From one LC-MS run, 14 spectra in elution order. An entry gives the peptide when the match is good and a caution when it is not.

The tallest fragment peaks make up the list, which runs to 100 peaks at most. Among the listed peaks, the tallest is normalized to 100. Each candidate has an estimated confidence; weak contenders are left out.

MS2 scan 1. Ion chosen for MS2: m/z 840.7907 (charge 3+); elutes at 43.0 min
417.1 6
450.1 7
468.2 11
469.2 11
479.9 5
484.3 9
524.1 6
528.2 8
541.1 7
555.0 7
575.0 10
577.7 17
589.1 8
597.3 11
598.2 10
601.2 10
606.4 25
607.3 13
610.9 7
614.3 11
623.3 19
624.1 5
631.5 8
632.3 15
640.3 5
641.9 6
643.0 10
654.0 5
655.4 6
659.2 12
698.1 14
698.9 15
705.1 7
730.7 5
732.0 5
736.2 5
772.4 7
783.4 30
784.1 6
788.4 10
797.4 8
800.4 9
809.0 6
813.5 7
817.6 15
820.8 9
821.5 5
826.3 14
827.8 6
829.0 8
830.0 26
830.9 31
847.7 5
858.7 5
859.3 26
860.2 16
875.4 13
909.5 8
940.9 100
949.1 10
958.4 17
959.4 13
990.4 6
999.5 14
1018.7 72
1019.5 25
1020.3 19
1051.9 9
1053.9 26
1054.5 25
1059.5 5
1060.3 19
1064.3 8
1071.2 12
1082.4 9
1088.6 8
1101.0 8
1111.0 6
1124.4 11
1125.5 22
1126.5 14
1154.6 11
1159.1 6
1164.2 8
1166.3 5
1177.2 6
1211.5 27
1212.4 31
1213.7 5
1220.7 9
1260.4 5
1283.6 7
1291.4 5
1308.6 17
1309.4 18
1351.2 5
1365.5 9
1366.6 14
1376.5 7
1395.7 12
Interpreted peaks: b5 at 484.3, b6-NH3 at 524.1, b6 at 541.1, y11(2+) at 577.7, y12(2+) at 606.4, b7-NH3 at 623.3, b7 at 640.3, y13(2+) at 641.9, y6 at 659.2, b16(2+) at 732.0, y7 at 788.4, b18(2+) at 830.9, y8 at 859.3, y8 iso1 at 860.2, y19(2+) at 940.9, y9 at 958.4, y21(2+) at 1018.7, y22(2+) at 1053.9, b22(2+) at 1059.5, b12 at 1124.4, y11 at 1154.6, y12 at 1211.5, b14 at 1308.6, b15 at 1365.5, y14 at 1395.7
Best candidate: AVNQAGVGKPSDLAGPVVAETRPGTK selected as M+1, 90%

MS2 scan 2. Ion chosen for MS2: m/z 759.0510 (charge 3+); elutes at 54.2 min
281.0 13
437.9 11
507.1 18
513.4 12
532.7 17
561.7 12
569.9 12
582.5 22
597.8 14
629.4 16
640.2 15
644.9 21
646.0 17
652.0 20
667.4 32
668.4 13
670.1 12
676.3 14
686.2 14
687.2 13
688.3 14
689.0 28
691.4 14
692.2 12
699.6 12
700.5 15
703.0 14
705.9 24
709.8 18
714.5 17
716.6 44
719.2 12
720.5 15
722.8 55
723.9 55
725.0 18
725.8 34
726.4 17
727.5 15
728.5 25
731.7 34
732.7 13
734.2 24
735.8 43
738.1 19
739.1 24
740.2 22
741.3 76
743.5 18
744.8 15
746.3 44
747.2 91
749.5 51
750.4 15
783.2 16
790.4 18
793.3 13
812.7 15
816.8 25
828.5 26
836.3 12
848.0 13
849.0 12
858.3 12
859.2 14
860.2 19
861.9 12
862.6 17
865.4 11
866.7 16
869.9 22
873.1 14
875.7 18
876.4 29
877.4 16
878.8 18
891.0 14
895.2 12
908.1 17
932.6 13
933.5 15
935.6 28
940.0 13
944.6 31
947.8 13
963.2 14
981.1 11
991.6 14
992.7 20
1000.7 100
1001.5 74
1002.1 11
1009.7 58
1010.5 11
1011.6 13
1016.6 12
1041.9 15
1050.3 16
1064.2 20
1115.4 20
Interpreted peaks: -
Best candidate: unassigned

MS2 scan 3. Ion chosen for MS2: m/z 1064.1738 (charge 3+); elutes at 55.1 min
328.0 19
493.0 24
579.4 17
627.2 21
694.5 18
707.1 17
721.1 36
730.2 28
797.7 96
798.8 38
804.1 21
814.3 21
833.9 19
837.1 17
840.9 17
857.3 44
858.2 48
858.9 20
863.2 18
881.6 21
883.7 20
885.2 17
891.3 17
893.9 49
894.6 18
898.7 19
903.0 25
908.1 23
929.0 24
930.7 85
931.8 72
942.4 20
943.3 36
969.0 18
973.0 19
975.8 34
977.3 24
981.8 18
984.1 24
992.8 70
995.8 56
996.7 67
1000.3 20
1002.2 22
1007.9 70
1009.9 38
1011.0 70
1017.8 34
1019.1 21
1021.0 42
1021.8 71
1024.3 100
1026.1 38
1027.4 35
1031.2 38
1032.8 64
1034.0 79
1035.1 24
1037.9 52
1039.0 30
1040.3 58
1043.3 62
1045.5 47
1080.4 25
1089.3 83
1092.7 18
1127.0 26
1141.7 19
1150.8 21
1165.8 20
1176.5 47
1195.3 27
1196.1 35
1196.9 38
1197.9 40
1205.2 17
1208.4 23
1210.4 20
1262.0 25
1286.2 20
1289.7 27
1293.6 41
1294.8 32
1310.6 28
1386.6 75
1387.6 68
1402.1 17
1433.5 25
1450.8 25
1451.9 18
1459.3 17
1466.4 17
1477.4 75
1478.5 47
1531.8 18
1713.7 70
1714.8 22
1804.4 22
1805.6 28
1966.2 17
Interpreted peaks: b15-H2O(2+) at 730.2, y7 at 804.1, y16(2+) at 857.3, y8 at 891.3, b18(2+) at 903.0, y17(2+) at 908.1, b19-H2O(2+) or y18-H2O(2+) at 942.4, b10 at 1002.2, y19(2+) or b20(2+) at 1007.9, y10 or b11 at 1089.3, b23-H2O(2+) at 1141.7, b23(2+) at 1150.8, y11 or b12 at 1176.5, y12 or b13 at 1289.7, y13 at 1386.6, y13 iso1 at 1387.6, b15 at 1477.4, b15 iso1 at 1478.5, y16 at 1713.7, y16 iso1 at 1714.8
Best candidate: RSN[+0.9840]SVDTGPSSSLSTPTEPLSPTSSLGEERN, 60%; else RSNSVDTGPSSSLSTPTEPLSPTSSLGEERN selected as M+1, 10%
A deamidated peptide is hard to tell from a heavier isotope of the unmodified one.

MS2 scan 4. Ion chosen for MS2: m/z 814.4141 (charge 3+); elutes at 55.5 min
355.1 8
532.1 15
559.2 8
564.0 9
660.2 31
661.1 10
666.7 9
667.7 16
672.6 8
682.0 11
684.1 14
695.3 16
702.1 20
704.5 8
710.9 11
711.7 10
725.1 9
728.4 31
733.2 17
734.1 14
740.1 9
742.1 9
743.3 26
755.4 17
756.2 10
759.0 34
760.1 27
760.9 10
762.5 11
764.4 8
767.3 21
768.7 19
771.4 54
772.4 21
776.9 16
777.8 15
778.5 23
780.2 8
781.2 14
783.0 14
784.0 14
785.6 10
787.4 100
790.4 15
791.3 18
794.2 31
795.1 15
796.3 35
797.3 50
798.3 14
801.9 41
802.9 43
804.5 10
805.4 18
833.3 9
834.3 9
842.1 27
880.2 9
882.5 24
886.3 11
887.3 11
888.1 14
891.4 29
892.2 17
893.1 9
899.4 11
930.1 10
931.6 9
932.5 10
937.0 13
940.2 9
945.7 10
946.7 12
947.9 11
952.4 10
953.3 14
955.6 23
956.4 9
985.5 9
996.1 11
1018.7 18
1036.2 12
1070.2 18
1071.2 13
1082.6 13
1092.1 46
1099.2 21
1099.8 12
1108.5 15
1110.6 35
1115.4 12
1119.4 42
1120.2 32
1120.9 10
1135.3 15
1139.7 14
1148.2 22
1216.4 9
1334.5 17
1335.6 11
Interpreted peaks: y5 at 532.1, y6 at 660.2, y6 iso1 at 661.1, b13(2+) at 704.5, y14(2+) at 764.4, b15(2+) at 842.1, b16(2+) at 891.4, b17(2+) at 955.6, b9 at 985.5, b19(2+) at 1070.2, b20-H2O(2+) at 1110.6, b20(2+) at 1119.4, b21(2+) at 1148.2
Best candidate: ILSVEKEDAGTYTFQVQNN[+0.9840]VGK, 45%; else ILSVEKEDAGTYTFQVQN[+0.9840]NVGK, 45%
The peaks do not settle the modification site.

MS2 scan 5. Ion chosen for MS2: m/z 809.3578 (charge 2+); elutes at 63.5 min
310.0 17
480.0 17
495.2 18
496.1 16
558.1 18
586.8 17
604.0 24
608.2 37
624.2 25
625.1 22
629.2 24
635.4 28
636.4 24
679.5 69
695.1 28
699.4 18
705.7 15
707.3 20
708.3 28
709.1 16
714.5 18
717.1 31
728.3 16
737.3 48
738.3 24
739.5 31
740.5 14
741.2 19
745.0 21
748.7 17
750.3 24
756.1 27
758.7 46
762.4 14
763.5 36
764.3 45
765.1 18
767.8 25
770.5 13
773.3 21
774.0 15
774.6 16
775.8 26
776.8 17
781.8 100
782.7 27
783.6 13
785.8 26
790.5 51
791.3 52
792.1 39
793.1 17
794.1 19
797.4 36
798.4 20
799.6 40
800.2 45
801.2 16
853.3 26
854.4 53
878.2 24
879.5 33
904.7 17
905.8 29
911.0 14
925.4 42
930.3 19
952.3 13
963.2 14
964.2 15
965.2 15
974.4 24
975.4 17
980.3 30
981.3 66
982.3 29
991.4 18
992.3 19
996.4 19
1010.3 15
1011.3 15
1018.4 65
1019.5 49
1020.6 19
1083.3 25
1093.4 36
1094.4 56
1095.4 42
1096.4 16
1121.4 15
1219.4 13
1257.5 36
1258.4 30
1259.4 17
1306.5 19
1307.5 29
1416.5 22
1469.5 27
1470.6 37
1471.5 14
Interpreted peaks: y4 at 480.0, b6-H2O at 604.0, y5 at 608.2, y6 at 707.3, y13(2+) at 714.5, b8 at 764.3, b8 iso1 at 765.1, precursor-H2O(2+) at 800.2, y7 at 854.4, y8 at 925.4, b10-H2O at 992.3, y9 at 996.4, b10 at 1010.3, b11-NH3 at 1121.4
Best candidate: SCTNESAAFVQAMMK, 90%

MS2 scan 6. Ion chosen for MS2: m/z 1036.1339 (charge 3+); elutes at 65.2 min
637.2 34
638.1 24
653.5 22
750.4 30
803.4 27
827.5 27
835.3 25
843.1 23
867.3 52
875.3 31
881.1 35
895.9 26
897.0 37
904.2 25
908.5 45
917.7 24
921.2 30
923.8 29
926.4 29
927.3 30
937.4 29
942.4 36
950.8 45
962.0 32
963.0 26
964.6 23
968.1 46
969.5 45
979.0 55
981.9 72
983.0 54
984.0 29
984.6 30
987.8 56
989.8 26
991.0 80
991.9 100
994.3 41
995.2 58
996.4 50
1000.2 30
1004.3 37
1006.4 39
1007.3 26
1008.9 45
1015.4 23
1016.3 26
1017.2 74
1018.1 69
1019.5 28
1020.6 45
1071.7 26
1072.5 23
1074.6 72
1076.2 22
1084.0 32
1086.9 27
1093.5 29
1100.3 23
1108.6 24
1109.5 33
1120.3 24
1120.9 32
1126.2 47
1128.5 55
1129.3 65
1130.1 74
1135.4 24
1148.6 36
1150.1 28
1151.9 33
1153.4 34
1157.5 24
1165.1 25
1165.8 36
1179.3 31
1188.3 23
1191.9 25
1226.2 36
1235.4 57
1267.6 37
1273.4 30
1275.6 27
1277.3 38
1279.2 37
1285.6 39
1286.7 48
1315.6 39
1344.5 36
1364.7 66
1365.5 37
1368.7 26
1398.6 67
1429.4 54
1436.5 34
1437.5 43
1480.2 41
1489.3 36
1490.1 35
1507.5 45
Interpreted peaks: y5 at 637.2, b13(2+) at 835.3, y7 at 867.3, y14(2+) at 897.0, y8 at 995.2, b17(2+) at 1120.3, y9 at 1126.2, y10 at 1273.4, y20(2+) at 1279.2, b20(2+) at 1285.6, b22(2+) at 1398.6, y11 at 1436.5, b23(2+) at 1480.2, y23(2+) at 1489.3
Best candidate: KYQEDFENMKDQIYFMQTETPEYK selected as M+1, 85%

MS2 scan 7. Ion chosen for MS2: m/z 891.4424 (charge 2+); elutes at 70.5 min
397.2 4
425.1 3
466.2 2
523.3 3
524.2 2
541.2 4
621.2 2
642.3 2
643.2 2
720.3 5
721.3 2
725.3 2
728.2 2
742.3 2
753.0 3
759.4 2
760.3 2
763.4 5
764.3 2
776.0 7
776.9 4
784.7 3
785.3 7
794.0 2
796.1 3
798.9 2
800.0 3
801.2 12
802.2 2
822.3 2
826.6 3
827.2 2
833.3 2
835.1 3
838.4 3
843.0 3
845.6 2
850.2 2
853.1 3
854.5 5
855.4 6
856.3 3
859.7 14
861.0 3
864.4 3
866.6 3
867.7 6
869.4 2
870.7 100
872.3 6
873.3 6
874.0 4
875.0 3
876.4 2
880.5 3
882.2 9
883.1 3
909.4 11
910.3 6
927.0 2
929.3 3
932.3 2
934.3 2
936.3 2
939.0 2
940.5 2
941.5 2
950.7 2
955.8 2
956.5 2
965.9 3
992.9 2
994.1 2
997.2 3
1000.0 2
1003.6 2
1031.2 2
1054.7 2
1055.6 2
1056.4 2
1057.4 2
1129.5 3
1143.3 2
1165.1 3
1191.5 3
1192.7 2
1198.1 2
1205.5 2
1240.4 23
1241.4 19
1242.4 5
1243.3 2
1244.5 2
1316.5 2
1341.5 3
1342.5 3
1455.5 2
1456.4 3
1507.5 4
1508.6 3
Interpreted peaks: b5-H2O at 523.3, b5 at 541.2, b7 at 725.3, b8-H2O at 854.5, b8-NH3 at 855.4, b8-NH3 iso1 at 856.3, b8 at 872.3, precursor-H2O(2+) at 882.2, b10 at 1056.4, y12 at 1456.4
Best candidate: LVLNTPSFPSN[+0.9840]YWDK, 70%

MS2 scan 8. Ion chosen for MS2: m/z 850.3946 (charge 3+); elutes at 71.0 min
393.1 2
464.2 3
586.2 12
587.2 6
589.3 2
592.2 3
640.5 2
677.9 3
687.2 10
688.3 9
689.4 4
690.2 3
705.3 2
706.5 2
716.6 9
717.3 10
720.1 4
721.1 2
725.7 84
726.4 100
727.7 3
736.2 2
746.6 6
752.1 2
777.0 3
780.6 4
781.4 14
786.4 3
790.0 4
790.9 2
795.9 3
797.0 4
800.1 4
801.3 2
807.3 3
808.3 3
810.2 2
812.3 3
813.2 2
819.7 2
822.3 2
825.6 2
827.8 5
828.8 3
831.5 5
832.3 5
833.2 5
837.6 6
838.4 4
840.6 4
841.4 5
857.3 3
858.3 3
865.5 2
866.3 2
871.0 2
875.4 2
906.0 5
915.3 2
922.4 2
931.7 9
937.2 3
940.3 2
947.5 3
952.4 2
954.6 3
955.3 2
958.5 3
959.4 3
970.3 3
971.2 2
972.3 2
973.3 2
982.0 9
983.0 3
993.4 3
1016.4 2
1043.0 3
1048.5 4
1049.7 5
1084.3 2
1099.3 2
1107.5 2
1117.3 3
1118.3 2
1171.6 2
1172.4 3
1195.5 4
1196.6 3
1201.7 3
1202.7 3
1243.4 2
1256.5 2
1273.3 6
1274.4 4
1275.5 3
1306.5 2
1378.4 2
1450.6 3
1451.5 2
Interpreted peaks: y5 at 586.2, y5 iso1 at 587.2, y6 at 687.2, y14(2+) at 716.6, b6 at 720.1, b6 iso1 at 721.1, b20(3+) at 725.7, y15-NH3(2+) or y15-H2O(2+) at 781.4, y15(2+) at 790.0, b7 at 807.3, y8 at 857.3, b17(2+) at 931.7, y9 at 958.5, b8 at 970.3, b8 iso1 at 971.2, b18(2+) at 982.0, b9 at 1117.3, b11 at 1273.3, b11 iso1 at 1274.4
Best candidate: STEEC[+57.0215]LSYFGVSETTGLTPDQVK selected as M+1, 85%

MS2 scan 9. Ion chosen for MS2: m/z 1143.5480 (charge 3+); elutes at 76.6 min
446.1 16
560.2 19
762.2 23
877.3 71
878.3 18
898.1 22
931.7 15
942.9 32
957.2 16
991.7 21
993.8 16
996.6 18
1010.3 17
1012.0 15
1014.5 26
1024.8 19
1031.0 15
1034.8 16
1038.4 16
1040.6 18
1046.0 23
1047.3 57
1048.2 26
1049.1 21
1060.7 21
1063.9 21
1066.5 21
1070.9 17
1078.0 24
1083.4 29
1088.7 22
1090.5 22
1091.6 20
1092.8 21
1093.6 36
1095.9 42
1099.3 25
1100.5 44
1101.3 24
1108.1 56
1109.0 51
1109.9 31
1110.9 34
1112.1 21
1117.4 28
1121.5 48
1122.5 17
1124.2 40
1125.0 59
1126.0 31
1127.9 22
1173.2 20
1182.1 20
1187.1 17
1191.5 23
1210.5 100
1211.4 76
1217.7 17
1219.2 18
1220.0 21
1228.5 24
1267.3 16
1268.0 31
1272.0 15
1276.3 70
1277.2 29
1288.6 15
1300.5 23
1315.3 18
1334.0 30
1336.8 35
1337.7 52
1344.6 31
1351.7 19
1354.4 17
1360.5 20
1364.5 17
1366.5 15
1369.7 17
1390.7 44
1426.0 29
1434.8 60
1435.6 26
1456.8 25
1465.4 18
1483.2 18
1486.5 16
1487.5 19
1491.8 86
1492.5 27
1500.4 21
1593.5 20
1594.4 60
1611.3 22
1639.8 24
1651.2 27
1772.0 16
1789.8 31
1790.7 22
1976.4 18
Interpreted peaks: y4 at 446.1, y5 at 560.2, y7 at 762.2, y8 at 877.3, y8 iso1 at 878.3, b18(2+) at 1010.3, y10 at 1047.3, y10 iso1 at 1048.2, b19(2+) at 1060.7, b21(2+) at 1191.5, y11 at 1210.5, y11 iso1 at 1211.4, b22(2+) at 1220.0, b23(2+) at 1276.3, b24(2+) at 1334.0, y25(2+) at 1364.5, b25(2+) at 1369.7, y27(2+) at 1465.4, b27-H2O(2+) at 1483.2, b13 at 1486.5, b27(2+) at 1492.5, y29(2+) at 1594.4, y15 at 1639.8, b16 at 1789.8, b16 iso1 at 1790.7
Best candidate: LQEESDLELAKETFGVN[+0.9840]NTVYGIDAMNPSSR, 45%; else LQEESDLELAKETFGVNN[+0.9840]TVYGIDAMNPSSR, 45%
The peaks do not settle the modification site.

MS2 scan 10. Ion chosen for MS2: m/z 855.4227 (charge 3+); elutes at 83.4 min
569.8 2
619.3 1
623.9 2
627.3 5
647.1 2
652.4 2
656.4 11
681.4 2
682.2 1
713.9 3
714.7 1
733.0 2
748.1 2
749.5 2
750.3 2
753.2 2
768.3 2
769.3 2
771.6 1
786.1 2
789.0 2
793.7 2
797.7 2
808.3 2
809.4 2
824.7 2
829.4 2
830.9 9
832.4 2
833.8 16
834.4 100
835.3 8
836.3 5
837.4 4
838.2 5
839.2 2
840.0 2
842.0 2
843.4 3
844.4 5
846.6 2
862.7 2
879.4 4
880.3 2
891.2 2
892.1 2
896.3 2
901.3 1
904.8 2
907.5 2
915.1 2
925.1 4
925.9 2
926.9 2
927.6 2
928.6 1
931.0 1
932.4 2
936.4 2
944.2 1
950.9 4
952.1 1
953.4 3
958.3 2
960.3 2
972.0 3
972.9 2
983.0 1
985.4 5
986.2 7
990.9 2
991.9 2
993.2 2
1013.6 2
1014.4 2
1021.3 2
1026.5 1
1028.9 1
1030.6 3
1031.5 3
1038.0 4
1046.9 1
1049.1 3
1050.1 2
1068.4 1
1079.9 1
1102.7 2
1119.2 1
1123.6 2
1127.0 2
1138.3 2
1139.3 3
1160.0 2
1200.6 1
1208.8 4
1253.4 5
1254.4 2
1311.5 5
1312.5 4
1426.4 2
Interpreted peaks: b12(2+) at 627.3, y11(2+) at 656.4, y12(2+) at 713.9, y22-NH3(3+) or y22-H2O(3+) at 830.9, b16-H2O(2+) at 834.4, b16(2+) at 843.4, y7 at 879.4, y7 iso1 at 880.3, b19(2+) at 1038.0, b12 at 1253.4, b12 iso1 at 1254.4, y11 at 1311.5, y11 iso1 at 1312.5, y12 at 1426.4
Best candidate: GIHIVAFAEEADPDGYEFLETLK, 70%

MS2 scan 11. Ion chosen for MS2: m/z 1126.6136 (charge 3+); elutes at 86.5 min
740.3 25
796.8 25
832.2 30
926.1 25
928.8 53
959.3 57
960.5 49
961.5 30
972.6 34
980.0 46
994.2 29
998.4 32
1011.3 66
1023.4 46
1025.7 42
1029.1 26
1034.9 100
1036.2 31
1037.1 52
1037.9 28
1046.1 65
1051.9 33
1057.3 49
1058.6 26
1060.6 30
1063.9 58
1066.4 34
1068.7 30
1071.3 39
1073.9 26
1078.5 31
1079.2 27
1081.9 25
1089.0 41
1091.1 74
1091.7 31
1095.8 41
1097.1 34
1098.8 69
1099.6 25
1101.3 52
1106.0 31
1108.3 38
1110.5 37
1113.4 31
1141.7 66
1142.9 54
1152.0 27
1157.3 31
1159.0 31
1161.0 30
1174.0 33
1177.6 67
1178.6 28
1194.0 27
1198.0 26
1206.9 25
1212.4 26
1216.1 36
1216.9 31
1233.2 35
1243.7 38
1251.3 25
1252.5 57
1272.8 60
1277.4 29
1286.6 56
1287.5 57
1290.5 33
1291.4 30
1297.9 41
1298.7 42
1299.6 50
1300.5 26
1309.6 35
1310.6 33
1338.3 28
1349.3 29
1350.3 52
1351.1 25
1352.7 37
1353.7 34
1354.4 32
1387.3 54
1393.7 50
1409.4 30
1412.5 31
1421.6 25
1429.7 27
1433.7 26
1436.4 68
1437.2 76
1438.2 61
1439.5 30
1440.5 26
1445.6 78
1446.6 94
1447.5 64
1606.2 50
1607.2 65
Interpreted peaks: -
Best candidate: unknown

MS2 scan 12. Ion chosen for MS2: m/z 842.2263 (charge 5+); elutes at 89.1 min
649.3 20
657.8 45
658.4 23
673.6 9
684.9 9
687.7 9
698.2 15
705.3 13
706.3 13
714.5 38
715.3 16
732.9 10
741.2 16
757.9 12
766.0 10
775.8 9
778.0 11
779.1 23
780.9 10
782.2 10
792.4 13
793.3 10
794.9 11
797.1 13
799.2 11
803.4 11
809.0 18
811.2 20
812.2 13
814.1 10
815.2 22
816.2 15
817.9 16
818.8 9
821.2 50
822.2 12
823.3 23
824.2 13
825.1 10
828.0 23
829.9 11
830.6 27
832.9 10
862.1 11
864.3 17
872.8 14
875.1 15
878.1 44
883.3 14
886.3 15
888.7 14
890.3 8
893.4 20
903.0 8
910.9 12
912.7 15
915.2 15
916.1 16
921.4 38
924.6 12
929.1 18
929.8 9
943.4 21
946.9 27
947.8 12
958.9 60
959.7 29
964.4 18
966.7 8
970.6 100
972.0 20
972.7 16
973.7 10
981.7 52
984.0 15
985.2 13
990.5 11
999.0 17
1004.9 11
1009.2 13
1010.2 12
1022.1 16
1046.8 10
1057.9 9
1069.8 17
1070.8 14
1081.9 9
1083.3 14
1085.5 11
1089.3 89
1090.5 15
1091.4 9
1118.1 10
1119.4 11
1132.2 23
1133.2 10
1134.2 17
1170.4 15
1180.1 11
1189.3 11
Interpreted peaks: y12(2+) at 657.8, y13(2+) at 714.5, b18(2+) at 878.1, y26(3+) at 970.6
Best candidate: LGIPMSVLMGANIASEVAEEKFC[+57.0215]ETTIGC[+57.0215]KDPAQGQLLK selected as M+1, 45%

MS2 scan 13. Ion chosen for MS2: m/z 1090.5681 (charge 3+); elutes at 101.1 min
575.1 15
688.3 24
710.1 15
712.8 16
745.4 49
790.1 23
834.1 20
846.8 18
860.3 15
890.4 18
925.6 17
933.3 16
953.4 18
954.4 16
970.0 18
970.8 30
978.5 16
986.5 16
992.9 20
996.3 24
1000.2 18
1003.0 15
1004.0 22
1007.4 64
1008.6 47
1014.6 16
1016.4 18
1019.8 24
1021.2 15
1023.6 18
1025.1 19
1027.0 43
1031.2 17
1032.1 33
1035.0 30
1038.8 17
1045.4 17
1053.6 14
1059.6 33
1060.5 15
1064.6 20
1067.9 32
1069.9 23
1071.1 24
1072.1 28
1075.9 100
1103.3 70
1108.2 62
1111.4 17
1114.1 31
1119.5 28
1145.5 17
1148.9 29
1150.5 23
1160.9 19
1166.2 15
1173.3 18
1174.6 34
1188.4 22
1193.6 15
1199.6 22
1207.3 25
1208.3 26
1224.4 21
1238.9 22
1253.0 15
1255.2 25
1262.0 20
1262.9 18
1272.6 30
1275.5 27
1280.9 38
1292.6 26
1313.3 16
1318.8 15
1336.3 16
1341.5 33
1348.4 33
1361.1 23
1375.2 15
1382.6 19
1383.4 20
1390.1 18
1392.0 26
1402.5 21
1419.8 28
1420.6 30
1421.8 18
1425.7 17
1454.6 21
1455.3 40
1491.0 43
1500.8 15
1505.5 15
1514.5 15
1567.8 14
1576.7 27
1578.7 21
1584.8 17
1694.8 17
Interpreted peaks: y5 at 575.1, y7 at 745.4, y8 at 860.3, b15(2+) at 890.4, y17(2+) at 925.6, b17(2+) at 996.3, y9 at 1007.4, y9 iso1 at 1008.6, y24(2+) at 1318.8, b12 at 1419.8, b27(2+) at 1491.0, y15 at 1576.7
Best candidate: EVYLQDSFKPLVC[+57.0215]ISPNASLFDAVSSLIR selected as M+1, 50%; else EVYLQDSFKPLVC[+57.0215]ISPN[+0.9840]ASLFDAVSSLIR, 20%; else EVYLQ[+0.9840]DSFKPLVC[+57.0215]ISPNASLFDAVSSLIR, 15%

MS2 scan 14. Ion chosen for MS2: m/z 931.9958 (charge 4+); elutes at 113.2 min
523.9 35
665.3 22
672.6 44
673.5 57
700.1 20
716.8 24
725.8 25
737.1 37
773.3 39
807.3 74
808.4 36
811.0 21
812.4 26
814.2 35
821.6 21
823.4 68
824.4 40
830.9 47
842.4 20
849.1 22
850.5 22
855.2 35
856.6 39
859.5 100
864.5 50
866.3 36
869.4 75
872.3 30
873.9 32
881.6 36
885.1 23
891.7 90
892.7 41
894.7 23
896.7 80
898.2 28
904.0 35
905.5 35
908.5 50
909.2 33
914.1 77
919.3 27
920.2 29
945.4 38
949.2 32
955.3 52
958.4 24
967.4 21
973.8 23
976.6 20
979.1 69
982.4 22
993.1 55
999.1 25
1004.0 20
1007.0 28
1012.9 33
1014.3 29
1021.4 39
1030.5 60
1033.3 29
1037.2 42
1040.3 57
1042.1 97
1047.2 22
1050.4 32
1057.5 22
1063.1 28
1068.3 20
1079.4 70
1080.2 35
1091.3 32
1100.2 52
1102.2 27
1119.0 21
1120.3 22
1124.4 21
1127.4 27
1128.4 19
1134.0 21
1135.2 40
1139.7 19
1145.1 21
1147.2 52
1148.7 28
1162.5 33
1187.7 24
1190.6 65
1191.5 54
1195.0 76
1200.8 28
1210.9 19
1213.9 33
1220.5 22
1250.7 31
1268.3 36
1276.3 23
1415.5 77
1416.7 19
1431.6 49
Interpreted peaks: b6 at 665.3, y24(3+) at 869.4, y16(2+) at 898.2, b8 at 908.5, b9 at 1021.4, y9-H2O at 1057.5, b20(2+) at 1091.3, y10 at 1190.6, y10 iso1 at 1191.5, b24(2+) at 1268.3, y13 at 1431.6
Best candidate: AHLN[+0.9840]DLENIVPFLGIGLLYSLSGPDLSTALMHFR, 30%; else AHLNDLEN[+0.9840]IVPFLGIGLLYSLSGPDLSTALMHFR, 10%; else AHLNDLENIVPFLGIGLLYSLSGPDLSTALMHFR selected as M+1, 5%

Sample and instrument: Proteolysis was carried out with trypsin. Fragmented by CID. Fragment tolerance: 0.5 m/z.